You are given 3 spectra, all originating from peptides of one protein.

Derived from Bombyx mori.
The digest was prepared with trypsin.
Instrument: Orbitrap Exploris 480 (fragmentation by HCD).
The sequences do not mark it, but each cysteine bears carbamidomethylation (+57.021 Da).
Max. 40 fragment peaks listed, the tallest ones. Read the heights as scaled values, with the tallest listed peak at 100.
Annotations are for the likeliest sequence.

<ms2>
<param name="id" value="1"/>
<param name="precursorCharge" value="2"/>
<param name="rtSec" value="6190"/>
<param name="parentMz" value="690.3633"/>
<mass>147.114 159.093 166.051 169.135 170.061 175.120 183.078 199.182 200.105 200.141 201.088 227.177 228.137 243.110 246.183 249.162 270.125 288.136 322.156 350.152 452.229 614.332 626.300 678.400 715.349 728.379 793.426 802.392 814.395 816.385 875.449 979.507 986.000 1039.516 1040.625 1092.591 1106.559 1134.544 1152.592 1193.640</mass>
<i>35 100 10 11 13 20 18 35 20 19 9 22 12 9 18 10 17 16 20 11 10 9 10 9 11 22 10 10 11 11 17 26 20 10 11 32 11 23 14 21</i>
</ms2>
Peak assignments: 147.114 y1, 246.183 y2, 678.400 y5, 793.426 y6, 979.507 y7, 1092.591 y8, 1193.640 y9, 288.136 b2, 1134.544 b8, 270.125 b2-H2O, 159.093 Imm-W
Top candidate: WTLWDRFEVK - 0.99

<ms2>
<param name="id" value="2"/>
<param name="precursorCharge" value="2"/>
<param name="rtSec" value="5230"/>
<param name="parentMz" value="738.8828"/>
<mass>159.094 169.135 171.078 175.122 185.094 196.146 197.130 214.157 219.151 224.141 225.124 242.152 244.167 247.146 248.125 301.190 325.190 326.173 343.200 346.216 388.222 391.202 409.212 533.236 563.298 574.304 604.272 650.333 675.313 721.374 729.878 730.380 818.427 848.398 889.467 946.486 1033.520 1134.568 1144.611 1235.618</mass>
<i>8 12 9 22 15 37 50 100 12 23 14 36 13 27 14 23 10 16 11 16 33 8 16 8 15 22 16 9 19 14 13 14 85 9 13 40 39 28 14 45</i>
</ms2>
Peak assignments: 244.167 y2, 301.190 y3, 388.222 y4, 574.304 y5, 721.374 y6, 818.427 y7, 889.467 y8, 946.486 y9, 1033.520 y10, 1134.568 y11, 1235.618 y12, 242.152 b2, 343.200 b3, 224.141 b2-H2O, 225.124 b2-NH3, 325.190 b3-H2O, 326.173 b3-NH3, 214.157 a2, 729.878 prec-H2O++, 159.094 Imm-W, 730.380 prec-H2O++ M+1
Top candidate: QLTTSGAPFWSGPK - 0.99

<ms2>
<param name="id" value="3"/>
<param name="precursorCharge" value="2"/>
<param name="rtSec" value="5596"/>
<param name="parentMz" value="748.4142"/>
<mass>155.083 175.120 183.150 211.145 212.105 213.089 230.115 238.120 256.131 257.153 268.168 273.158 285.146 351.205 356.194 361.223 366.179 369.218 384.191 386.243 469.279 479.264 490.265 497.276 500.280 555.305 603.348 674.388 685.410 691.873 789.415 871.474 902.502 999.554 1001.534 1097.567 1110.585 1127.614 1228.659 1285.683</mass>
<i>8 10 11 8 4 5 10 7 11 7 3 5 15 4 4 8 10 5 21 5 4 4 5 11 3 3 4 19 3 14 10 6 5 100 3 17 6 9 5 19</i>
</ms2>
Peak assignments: 175.120 y1, 361.223 y3, 490.265 y4, 603.348 y5, 674.388 y6, 789.415 y7, 902.502 y8, 999.554 y9, 500.280 y9++, 1127.614 y10, 1228.659 y11, 1285.683 y12, 691.873 y13++, 211.145 b2, 268.168 b3, 369.218 b4, 497.276 b5, 1110.585 y10-NH3, 555.305 y10-H2O++, 351.205 b4-H2O, 479.264 b5-H2O, 183.150 a2, 469.279 a5, 155.083 internal PG, 212.105 internal TQ-H2O, 230.115 internal TQ, 238.120 internal PGT-H2O, 256.131 internal PGT, 384.191 internal PGTQ
Top candidate: LPGTQPLDAIESVR - 0.99

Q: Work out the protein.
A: E1 ubiquitin-activating enzyme (A0A8R2AJ07).

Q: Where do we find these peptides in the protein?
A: LPGTQPLDAIESVR (671-684), QLTTSGAPFWSGPK (724-737), WTLWDRFEVK (943-952).

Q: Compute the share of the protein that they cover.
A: 38 of 1043 residues (4%).